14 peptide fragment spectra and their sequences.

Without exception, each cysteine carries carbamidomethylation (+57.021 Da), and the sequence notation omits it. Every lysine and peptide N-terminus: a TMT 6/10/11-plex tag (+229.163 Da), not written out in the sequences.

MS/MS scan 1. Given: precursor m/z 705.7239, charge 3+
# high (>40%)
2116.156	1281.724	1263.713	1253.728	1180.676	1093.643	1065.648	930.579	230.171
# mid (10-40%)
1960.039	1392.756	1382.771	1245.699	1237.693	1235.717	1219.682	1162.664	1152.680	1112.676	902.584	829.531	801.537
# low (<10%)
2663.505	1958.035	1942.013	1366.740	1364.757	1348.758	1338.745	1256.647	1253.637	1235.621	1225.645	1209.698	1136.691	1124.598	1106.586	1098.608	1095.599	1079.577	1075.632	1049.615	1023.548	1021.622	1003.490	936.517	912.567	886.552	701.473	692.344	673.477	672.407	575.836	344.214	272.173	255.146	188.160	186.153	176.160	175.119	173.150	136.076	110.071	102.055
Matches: {"SNSSSPVDKLNQQPR": "strong, 90%"}
Precursor mass error: +0.6 ppm; Bonds covered: 4 of 14; Precursor neutral mass: 2114.150 Da
Fragment annotation: y1 = 175.119, whole tag = 230.171, y2-NH3 = 255.146, y2 = 272.173, b5 = 692.344, b8 = 1003.490, y7 = 1112.676, y8-H2O = 1209.698

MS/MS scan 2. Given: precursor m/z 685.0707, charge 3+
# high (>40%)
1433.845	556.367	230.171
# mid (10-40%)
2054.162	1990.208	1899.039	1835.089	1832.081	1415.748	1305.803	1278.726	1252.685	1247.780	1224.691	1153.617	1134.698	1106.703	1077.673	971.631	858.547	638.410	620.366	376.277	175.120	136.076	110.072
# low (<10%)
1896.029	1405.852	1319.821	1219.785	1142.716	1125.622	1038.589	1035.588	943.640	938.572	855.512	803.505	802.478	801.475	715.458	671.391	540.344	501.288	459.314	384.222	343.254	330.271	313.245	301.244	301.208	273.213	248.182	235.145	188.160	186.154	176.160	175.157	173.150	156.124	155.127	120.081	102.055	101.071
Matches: {"AAEKLYLADPM[Oxidation]K": "very strong, 99%"}
Precursor mass error: +0.2 ppm; Bonds covered: 8 of 11; Precursor neutral mass: 2052.190 Da
Fragment annotation: E immonium = 102.055, Y immonium = 136.076, whole tag = 230.171, a1 = 273.213, b1 = 301.208, y1 = 376.277, y2-CH4SO = 459.314, b3 = 501.288, y3-CH4SO = 556.367, y3 = 620.366, y4-CH4SO = 671.391, y6-CH4SO = 855.512, b4 = 858.547, a5 = 943.640, b5 = 971.631, a6 = 1106.703, b6 = 1134.698, a7 = 1219.785, b7 = 1247.780, a9 = 1405.852, b9 = 1433.845

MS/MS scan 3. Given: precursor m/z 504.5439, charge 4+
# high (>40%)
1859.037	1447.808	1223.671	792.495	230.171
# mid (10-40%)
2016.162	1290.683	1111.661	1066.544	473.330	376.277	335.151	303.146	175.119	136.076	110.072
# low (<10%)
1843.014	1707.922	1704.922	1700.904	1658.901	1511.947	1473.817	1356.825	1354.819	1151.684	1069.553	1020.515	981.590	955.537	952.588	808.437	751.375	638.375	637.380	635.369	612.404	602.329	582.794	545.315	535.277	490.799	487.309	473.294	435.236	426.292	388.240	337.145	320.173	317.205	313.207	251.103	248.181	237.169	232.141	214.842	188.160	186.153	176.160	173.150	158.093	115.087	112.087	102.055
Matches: {"YTKEQDYRPK": "strong, 90%"}
Precursor mass error: +0.4 ppm; Bonds covered: 4 of 9; Precursor neutral mass: 2014.146 Da
Fragment annotation: E immonium = 102.055, R-NH3 immonium = 112.087, Y immonium = 136.076, whole tag = 230.171, y2^2 = 237.169, y1 = 376.277, y4-NH3^2 = 388.240, y2 = 473.330, b4^2 = 490.799, y3-NH3 = 612.404, y4 = 792.495, b6 = 1223.671

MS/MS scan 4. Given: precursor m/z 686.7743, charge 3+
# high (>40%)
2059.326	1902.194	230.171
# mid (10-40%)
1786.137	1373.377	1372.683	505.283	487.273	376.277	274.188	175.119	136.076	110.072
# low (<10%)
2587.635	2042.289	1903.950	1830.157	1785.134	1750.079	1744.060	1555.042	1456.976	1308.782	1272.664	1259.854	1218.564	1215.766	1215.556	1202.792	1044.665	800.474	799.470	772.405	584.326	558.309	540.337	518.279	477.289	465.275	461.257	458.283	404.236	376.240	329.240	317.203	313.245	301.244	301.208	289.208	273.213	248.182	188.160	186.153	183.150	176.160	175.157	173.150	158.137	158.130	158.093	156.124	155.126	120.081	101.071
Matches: {"AMLKKPVVTEVR": "strong, 90%"}
Precursor mass error: +0.4 ppm; Bonds covered: 5 of 11; Precursor neutral mass: 2057.301 Da
Fragment annotation: y1-NH3 = 158.093, y1 = 175.119, whole tag = 230.171, a1 = 273.213, y2 = 274.188, b1 = 301.208, y7 = 799.470, y7 iso1 = 800.474, b5 = 1259.854, b8 = 1555.042, b10 = 1785.134

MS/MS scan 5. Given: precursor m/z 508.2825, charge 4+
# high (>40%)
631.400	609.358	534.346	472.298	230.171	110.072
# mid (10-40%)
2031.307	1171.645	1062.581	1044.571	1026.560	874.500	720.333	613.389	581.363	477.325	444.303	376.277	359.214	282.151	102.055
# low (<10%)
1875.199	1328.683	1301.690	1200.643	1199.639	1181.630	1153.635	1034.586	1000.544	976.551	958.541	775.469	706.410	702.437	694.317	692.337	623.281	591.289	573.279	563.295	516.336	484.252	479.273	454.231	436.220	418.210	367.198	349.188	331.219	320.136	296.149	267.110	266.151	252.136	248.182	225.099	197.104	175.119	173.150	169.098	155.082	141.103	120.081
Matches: {"ELHPPATSHEAPGTK": "very strong, 99%"}
Precursor mass error: +0.5 ppm; Bonds covered: 12 of 14; Precursor neutral mass: 2029.101 Da
Fragment annotation: E immonium = 102.055, H immonium = 110.072, internal-PA-CO = 141.103, internal-PG = 155.082, internal-PA = 169.098, internal-SH-CO = 197.104, internal-SH = 225.099, whole tag = 230.171, internal-PPA = 266.151, internal-HE = 267.110, a1 = 331.219, b1 = 359.214, internal-PPAT = 367.198, y1 = 376.277, a2 = 444.303, internal-PPATS = 454.231, b2 = 472.298, y2 = 477.325, b7-H2O^2 = 479.273, y3-H2O = 516.336, y3 = 534.346, a3 = 581.363, internal-PPATSH = 591.289, b3 = 609.358, y4-H2O = 613.389, internal-PATSHE = 623.281, y4 = 631.400, y5 = 702.437, b4 = 706.410, b6 = 874.500, a8 = 1034.586, b8-H2O = 1044.571, b8 = 1062.581, a9 = 1171.645, b9-H2O = 1181.630, b9 = 1199.639, b9 iso1 = 1200.643, b10 = 1328.683

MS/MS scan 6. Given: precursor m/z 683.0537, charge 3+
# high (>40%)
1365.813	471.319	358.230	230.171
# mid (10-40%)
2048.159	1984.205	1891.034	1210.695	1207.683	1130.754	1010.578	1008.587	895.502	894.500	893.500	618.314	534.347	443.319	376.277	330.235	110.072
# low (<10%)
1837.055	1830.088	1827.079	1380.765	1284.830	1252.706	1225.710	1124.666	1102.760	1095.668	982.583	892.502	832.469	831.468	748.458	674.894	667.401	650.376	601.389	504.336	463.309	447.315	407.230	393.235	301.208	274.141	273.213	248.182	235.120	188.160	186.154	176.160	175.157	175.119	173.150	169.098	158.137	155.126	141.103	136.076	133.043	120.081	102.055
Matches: {"YMKELEQYQK": "strong, 90%"}
Precursor mass error: -1.7 ppm; Bonds covered: 6 of 9; Precursor neutral mass: 2046.139 Da
Fragment annotation: E immonium = 102.055, Y immonium = 136.076, whole tag = 230.171, y1 = 376.277, b1 = 393.235, y2 = 504.336, y3-NH3 = 650.376, y3 = 667.401, a4 = 982.583, b4 = 1010.578, b6 = 1252.706, b7 = 1380.765

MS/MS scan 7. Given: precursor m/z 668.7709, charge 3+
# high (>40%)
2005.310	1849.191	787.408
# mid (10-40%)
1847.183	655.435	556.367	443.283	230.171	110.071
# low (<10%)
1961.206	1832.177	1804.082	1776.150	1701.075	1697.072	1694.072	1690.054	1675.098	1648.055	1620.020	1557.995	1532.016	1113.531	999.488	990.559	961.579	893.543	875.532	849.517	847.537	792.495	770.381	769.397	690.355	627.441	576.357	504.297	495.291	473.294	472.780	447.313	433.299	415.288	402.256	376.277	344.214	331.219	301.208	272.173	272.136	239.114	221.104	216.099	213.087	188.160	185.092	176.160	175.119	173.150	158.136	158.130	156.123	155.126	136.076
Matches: {"TAAQLKKEAK": "strong, 90%"}
Precursor mass error: -0.3 ppm; Bonds covered: 6 of 9; Precursor neutral mass: 2003.291 Da
Fragment annotation: whole tag = 230.171, b1 = 331.219, y1 = 376.277, b2 = 402.256, y2 = 447.313, b3 = 473.294, y3 = 576.357, y7 = 1532.016, b8 = 1557.995

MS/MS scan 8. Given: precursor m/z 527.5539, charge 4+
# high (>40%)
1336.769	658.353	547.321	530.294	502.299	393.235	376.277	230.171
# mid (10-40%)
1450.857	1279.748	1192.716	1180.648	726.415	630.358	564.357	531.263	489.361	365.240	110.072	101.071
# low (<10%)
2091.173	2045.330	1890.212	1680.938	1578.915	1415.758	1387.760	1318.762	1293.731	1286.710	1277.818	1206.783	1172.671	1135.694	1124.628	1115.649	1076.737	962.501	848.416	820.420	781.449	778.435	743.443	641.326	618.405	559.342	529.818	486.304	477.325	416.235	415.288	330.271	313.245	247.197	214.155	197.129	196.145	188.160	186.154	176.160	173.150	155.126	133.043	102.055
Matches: {"YHQIGSGKCEIK": "very strong, 99%"}
Precursor mass error: +0.0 ppm; Bonds covered: 11 of 11; Precursor neutral mass: 2106.186 Da
Fragment annotation: Q immonium = 101.071, E immonium = 102.055, H immonium = 110.072, C(cam) immonium = 133.043, whole tag = 230.171, a1 = 365.240, y1 = 376.277, b1 = 393.235, internal-GK = 415.288, y2 = 489.361, a2 = 502.299, b2 = 530.294, y5-H2O^2 = 559.342, y3 = 618.405, a3 = 630.358, b3-NH3 = 641.326, b3 = 658.353, y4 = 778.435, y5 = 1135.694, y6 = 1192.716, y7 = 1279.748, y8-H2O = 1318.762, y8 = 1336.769

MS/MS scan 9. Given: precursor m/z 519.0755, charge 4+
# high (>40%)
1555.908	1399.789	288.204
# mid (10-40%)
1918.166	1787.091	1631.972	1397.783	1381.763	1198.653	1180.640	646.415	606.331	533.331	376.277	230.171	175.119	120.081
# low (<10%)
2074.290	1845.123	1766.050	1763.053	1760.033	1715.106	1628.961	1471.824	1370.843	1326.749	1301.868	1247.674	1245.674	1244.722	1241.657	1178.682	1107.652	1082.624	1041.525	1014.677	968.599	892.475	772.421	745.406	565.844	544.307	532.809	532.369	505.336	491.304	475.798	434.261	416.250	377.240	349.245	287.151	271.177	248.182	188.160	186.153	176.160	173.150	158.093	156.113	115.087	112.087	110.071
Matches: {"WQLDKIKADLR": "strong, 90%"}
Precursor mass error: +0.7 ppm; Bonds covered: 5 of 10; Precursor neutral mass: 2072.273 Da
Fragment annotation: R-NH3 immonium = 112.087, y1-NH3 = 158.093, y1 = 175.119, whole tag = 230.171, y2-NH3 = 271.177, y2 = 288.204, b1 = 416.250, b2 = 544.307, b4 = 772.421, y7 = 1301.868

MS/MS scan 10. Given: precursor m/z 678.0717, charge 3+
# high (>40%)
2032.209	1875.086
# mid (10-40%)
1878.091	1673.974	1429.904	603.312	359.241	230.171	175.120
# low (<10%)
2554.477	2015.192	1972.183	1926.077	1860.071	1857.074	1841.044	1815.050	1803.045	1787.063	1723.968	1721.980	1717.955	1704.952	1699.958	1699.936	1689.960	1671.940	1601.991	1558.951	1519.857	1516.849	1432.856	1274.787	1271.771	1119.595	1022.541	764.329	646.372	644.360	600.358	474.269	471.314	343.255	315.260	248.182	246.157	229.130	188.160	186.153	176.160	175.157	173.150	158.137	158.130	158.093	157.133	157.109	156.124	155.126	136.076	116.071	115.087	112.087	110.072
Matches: {"IQEKKDEDIAR": "very strong, 99%"}
Precursor mass error: -0.0 ppm; Bonds covered: 8 of 10; Precursor neutral mass: 2031.193 Da
Fragment annotation: R-NH3 immonium = 112.087, y1-H2O = 157.109, y1-NH3 = 158.093, y1 = 175.120, y2-NH3 = 229.130, whole tag = 230.171, y2 = 246.157, a1 = 315.260, b1 = 343.255, y3 = 359.241, b2 = 471.314, y4 = 474.269, b3 = 600.358, y5 = 603.312, b6 = 1429.904, y8 = 1432.856, b7 = 1558.951, y10-H2O = 1671.940, b8 = 1673.974, y10 = 1689.960, b9 = 1787.063, parent = 2032.209

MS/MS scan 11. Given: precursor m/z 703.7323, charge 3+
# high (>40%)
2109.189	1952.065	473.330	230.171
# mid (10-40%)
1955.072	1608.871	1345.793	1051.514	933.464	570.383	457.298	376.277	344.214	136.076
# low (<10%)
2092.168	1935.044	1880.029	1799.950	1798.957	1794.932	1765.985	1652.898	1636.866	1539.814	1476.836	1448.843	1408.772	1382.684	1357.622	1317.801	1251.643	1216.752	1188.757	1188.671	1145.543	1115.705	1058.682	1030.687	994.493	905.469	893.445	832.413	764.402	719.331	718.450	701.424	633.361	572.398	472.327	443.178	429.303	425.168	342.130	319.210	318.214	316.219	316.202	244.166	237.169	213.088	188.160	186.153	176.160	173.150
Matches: {"NLIMKGTEMCPK": "very strong, 99%"}
Precursor mass error: -0.7 ppm; Bonds covered: 11 of 11; Precursor neutral mass: 2108.175 Da
Fragment annotation: whole tag = 230.171, y2^2 = 237.169, a1 = 316.219, b1 = 344.214, y1 = 376.277, a2 = 429.303, b2 = 457.298, y2 = 473.330, b3 = 570.383, y3 = 633.361, b4 = 701.424, y4 = 764.402, y5 = 893.445, y6 = 994.493, a5 = 1030.687, y7 = 1051.514, b5 = 1058.682, b6 = 1115.705, a7 = 1188.757, b7 = 1216.752, a8 = 1317.801, b8 = 1345.793, y8 = 1408.772, a9 = 1448.843, b9 = 1476.836, y9 = 1539.814, a10 = 1608.871, b10 = 1636.866, y10 = 1652.898, y11 = 1765.985, parent = 2109.189

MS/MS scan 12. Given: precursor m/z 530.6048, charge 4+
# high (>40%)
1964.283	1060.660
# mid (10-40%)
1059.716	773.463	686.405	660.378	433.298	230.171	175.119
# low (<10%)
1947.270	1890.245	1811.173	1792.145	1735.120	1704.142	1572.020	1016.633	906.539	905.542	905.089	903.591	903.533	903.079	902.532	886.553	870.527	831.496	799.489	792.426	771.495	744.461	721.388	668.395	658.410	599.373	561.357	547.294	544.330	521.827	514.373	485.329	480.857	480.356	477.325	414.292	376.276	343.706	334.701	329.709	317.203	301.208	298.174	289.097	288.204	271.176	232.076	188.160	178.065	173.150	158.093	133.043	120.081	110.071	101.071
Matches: {"SVTGKIQKLTK": "strong, 90%"}
Precursor mass error: -0.5 ppm; Bonds covered: 4 of 10; Precursor neutral mass: 2118.390 Da
Fragment annotation: Q immonium = 101.071, whole tag = 230.171, b1 = 317.203, y1 = 376.276, y2 = 477.325, y9 = 1704.142

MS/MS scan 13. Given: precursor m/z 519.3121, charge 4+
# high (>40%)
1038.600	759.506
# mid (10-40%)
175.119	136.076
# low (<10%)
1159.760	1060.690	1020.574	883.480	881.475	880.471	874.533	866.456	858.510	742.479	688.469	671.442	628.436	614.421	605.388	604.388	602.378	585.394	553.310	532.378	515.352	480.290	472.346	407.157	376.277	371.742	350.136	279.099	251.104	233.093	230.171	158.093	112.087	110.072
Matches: {"WHPGAHVGVGKNK": "strong, 90%"}
Precursor mass error: -0.6 ppm; Bonds covered: 4 of 12; Precursor neutral mass: 2073.219 Da
Fragment annotation: H immonium = 110.072, whole tag = 230.171, y1 = 376.277, b2 = 553.310, y6 = 1060.690, y7 = 1159.760

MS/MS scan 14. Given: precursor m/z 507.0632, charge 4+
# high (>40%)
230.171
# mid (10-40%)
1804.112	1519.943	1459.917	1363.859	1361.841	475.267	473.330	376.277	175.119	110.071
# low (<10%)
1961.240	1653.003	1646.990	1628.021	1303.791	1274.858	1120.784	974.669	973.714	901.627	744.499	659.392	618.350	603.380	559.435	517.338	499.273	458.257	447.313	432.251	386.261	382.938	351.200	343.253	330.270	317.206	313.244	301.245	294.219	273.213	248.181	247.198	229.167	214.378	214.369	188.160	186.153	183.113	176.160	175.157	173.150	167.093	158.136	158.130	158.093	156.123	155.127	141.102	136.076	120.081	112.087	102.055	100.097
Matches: {"KM[Oxidation]KFQGEPK": "strong, 90%"}
Precursor mass error: -1.3 ppm; Bonds covered: 4 of 8; Precursor neutral mass: 2024.224 Da
Fragment annotation: E immonium = 102.055, F immonium = 120.081, whole tag = 230.171, b1^2 = 294.219, y1 = 376.277, y2 = 473.330, a1 = 559.435, y4 = 659.392

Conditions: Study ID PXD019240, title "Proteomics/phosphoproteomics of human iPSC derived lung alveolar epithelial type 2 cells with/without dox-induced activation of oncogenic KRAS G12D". Taxonomy: Homo sapiens. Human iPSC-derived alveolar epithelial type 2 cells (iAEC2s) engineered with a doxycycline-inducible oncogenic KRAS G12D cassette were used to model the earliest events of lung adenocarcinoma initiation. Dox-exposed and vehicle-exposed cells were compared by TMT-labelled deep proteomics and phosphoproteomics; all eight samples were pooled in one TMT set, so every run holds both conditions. Digested with trypsin. The instrument used was Q Exactive HF-X. Processing: isotope clusters collapsed and converted to charge 1; other peaks left as measured.